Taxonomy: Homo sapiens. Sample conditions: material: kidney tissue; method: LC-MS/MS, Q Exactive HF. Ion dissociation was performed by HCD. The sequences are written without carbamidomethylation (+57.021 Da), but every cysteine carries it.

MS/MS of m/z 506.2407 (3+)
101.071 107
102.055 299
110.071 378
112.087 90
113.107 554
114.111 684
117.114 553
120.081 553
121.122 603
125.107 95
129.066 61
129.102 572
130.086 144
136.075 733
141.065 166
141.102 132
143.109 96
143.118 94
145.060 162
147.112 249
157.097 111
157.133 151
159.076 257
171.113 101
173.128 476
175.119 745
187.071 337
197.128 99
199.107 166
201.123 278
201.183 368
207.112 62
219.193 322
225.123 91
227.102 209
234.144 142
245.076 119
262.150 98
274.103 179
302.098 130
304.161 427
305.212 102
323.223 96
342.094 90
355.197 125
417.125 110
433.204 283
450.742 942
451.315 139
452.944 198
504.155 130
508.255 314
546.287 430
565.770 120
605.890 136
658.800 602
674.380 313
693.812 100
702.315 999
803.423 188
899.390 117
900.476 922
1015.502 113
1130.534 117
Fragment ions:
ion	m/z
y1 +R	175.12
y2 +E	304.16
y3 +E	433.20
y4 +I	546.29
y5 +K	674.38
y6 +E	803.42
y7 +P	900.48
y7++	450.74
y8 +D	1015.50
y8++	508.26
y9 +D	1130.53
y9++	565.77
y11++ +GE	658.80
y12++ +S	702.32
b2 +LS	201.12
a2	173.13
internal SG	145.06
internal GE-CO	159.08
internal GE	187.07
internal PE-CO	199.11
internal PE	227.10
internal ED	245.08
internal SGE	274.10
internal GED	302.10
internal PEK	355.20
internal GEDD	417.13
imm. E	102.06
imm. R-NH3	112.09
First choice: LSGEDDPEKIEER (99%)
Modifications: none
Elemental formula: C62H101N17O27
Precursor mass error: -3.3 ppm
Share of listed intensity explained: 53%
Taxon: Homo sapiens